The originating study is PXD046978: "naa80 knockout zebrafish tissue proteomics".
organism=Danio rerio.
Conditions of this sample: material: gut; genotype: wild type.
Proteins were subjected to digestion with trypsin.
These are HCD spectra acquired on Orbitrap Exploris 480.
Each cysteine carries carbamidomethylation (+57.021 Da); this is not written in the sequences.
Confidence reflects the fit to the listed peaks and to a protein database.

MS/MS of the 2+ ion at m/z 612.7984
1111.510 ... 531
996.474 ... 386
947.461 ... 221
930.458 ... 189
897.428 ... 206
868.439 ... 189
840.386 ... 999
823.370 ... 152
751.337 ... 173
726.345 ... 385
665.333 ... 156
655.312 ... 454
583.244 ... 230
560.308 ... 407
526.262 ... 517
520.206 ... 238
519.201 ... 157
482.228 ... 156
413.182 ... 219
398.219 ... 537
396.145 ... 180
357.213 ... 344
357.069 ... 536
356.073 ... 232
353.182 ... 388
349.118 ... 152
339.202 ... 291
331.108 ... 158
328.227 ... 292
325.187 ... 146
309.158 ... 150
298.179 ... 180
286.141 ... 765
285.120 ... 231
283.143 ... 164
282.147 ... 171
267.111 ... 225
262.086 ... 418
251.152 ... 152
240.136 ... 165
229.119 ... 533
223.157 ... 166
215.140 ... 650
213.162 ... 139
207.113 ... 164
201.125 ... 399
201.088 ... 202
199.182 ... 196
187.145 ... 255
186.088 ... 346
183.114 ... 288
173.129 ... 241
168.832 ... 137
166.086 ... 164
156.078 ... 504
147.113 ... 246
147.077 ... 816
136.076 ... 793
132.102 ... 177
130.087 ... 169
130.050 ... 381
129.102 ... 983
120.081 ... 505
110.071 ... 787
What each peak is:
y7: 840.386
imm. H: 110.071
b3: 286.141
b2: 229.119
y10: 1111.510
y4: 526.262
y1: 156.078
y5: 655.312
a2: 201.125
y9: 996.474
y6: 726.345
y2: 285.120
y2-H2O: 267.111
y3: 413.182
y3-NH3: 396.145
b5-NH3: 482.228
y7-NH3: 823.370
ID: IDGVNAELQEH
Confidence: 99%
Chemical formula: C51H81N15O20 | Monoisotopic mass: 1223.5782 Da | Mass error: +3.3 ppm | Intensity explained: 35% | Cleavages seen: 10 of 10 | From protein: Uncharacterized protein isoform X1 (LOC100330485, A0A8M9PY66) | Residues: 205-215 | Taxon: Danio rerio | Cleavage: one end was not made by the enzyme